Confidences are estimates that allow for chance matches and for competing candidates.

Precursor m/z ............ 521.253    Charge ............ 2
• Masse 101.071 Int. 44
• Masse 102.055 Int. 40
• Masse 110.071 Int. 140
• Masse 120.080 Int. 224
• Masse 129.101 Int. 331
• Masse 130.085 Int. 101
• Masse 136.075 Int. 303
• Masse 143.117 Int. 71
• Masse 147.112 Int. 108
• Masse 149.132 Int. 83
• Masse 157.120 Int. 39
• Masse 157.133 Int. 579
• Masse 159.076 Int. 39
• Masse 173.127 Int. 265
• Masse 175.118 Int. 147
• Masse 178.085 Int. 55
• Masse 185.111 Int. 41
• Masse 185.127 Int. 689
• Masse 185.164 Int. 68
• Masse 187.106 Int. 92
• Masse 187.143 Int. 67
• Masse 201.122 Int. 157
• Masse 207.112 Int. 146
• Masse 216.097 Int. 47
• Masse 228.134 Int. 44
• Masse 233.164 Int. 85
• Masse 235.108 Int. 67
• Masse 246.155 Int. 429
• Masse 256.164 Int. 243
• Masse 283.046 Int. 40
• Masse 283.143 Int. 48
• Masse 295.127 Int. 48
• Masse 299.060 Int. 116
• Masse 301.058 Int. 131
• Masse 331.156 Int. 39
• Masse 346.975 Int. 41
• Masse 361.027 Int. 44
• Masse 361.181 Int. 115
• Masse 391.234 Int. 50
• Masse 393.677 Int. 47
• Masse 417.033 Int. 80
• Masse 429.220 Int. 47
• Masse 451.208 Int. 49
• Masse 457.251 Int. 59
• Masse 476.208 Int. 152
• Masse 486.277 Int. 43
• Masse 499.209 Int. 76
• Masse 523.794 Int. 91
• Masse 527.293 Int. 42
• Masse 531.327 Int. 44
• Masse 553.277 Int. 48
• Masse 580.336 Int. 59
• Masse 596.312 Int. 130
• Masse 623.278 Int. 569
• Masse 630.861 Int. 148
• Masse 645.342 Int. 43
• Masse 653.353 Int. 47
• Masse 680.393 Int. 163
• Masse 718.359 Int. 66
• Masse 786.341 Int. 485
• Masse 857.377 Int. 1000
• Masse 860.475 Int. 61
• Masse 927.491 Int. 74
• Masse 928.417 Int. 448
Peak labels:
F immonium: 120.080
Y immonium: 136.075
a2: 157.133
y1: 175.118
b2: 185.127
int(AY-CO): 207.112
int(AY): 235.108
y2: 246.155
b3: 256.164
y3: 361.181
y6(2+): 393.677
y4: 476.208
y5: 623.278
y6: 786.341
y7: 857.377
y8: 928.417
Candidate sequences:
1. IAAYFDDAR (0.99)
Modified residues: none
Chemical formula: C47H68N12O15
Intensity explained: 59%
Bond coverage: 8 of 8
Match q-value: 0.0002
From protein: Uridine phosphorylase (udp, C0D3M2)
Residues: 39-47
Organism: [Clostridium] asparagiforme
Observed mass: 1040.491 Da
Stretches of unproven order: none

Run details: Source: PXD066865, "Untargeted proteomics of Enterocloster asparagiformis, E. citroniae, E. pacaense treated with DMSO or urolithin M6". Digest: trypsin. Measured on Orbitrap Fusion.